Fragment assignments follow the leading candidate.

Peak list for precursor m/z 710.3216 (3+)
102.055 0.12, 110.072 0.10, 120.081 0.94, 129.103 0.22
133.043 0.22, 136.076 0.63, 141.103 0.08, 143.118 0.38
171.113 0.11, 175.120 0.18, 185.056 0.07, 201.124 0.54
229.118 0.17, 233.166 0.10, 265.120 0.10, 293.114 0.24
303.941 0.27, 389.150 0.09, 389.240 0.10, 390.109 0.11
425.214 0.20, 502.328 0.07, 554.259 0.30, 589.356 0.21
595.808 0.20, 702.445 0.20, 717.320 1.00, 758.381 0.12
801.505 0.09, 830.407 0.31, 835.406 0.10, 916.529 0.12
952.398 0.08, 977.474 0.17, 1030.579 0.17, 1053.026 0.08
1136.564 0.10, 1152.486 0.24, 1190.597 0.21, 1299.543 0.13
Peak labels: 102.055 = imm. E; 120.081 = imm. F; 136.076 = imm. Y; 175.120 = y1; 185.056 = b2-H2O; 265.120 = YE-CO internal; 293.114 = YE internal; 425.214 = y3; 554.259 = y4; 717.320 = y5; 830.407 = y6; 952.398 = b8; 977.474 = y7; 1152.486 = b10; 1299.543 = b11
What it could be:
#1 DSDPDKFFAEFIYEYSR	90%
PTMs: none; Theoretical neutral mass: 2127.9426 Da; Explained intensity: 53%; Bonds covered: 7 of 16; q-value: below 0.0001; Source protein: Afamin (Afm, O89020); Location: 344-360; Stretches of unproven order: D1-F8, A9-E10, Y15-S16
Likely also present: DIC(cam)NDVLSLLEK/2 at m/z 709.87, with 229.118 = b2; 389.150 = b3; 389.240 = y3; 502.328 = y4; 589.356 = y5; 702.445 = y6; 801.505 = y7; 1030.579 = y9

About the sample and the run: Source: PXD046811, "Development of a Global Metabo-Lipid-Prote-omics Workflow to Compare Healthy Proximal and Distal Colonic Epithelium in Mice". Species of origin: Mus musculus. Recorded for this sample: genotype: wild type; health: healthy. Protease used: trypsin. Precursors were fragmented using HCD; instrument: Q Exactive HF-X.